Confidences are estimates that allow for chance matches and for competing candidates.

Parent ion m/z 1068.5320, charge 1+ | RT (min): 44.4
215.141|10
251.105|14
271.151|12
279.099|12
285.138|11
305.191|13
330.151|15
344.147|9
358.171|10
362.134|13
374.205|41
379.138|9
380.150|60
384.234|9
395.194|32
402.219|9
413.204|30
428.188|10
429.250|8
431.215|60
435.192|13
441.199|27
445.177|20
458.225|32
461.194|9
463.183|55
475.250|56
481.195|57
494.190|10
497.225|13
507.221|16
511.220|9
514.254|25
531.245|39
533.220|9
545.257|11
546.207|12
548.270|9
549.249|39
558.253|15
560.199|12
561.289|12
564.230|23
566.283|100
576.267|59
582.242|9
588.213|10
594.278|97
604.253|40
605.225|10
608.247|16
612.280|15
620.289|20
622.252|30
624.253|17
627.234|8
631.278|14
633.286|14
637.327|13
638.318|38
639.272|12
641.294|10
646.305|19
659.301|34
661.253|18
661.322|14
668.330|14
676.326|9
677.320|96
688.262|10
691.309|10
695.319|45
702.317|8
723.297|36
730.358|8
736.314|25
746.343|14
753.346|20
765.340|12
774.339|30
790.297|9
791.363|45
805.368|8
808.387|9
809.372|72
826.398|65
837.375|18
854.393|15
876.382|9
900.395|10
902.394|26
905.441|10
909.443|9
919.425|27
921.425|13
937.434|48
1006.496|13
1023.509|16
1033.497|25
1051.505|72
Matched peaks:
215.141  b2
362.134  internal TDY-H2O
374.205  y3
380.150  internal TDY
413.204  b4-H2O
431.215  b4
458.225  y4-NH3
475.250  y4
481.195  internal TDYT
494.190  internal DYTN
507.221  internal YTNQ
566.283  a5
576.267  b5-H2O
594.278  b5
638.318  y5
677.320  b6-H2O
736.314  y6-NH3
753.346  y6
791.363  b7-H2O
809.372  b7
837.375  y7-NH3
854.393  y7
909.443  a8
919.425  b8-H2O
937.434  b8
1051.505  prec-NH3
Peptide matches: {"TLTDYTNQL": 0.99}
PTMs: none | Molecular formula: C46H73N11O18 | Calculated monoisotopic mass: 1067.5135 Da | Intensity explained: 47% | Backbone bonds with an ion: 7 of 8 | Organism: Homo sapiens

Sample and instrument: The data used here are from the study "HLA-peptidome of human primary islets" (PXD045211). Material from Homo sapiens was analysed. The sample: material: pancreatic islets; clinical group: non-diabetic donor; treatment: none (untreated); extract: HLA class I-bound peptides (W6/32 immunoprecipitation). Keep in mind that nobody digested this sample with a protease before measuring it. Source instrument: timsTOF SCP.